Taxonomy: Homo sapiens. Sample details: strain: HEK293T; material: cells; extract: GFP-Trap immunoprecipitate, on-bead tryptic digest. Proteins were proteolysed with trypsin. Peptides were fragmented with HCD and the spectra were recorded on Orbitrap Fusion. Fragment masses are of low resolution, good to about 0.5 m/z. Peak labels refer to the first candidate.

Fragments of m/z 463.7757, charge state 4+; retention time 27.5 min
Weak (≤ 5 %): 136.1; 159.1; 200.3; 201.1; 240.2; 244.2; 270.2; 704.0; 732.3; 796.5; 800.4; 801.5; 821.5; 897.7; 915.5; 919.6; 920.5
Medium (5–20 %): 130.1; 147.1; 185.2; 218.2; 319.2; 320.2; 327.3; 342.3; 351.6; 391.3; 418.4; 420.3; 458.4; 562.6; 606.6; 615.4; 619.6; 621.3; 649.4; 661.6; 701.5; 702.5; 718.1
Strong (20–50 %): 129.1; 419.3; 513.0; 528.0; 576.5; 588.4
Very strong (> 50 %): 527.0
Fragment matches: y1+ +K at 147.1, y2+ +A at 218.2, y3+ +T at 319.2, y4+ +V at 418.4, y6+ +GI at 588.4, y7+ +I at 701.5, y12++ at 619.6, b2+ +RY at 320.2, b3+ +V at 419.3, b5+ +PV at 615.4, b8+ +KGD at 915.5, b8++ at 458.4, b10++ +HV at 576.5, b12++ +IG at 661.6, b13++ +I at 718.1, a3+ at 391.3, a1+ or y1-H2O+ at 129.1, y10++ or b9++ at 527.0, imm(Y) at 136.1, b3+ 13C at 420.3, y7+ 13C at 702.5
Proposed peptide: RYVPVKGDHVIGIVTAK
Posterior probability: 99%
Mods: none
Elemental formula: C85H142N24O22
Calculated mass: 1851.0731 Da
Precursor mass error: +0.3 ppm
Matched intensity: 66%
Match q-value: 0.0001
Measured neutral mass: 1851.074 Da
Stretches of unproven order: R1-Y2, P4-V5, K6-D8, H9-V10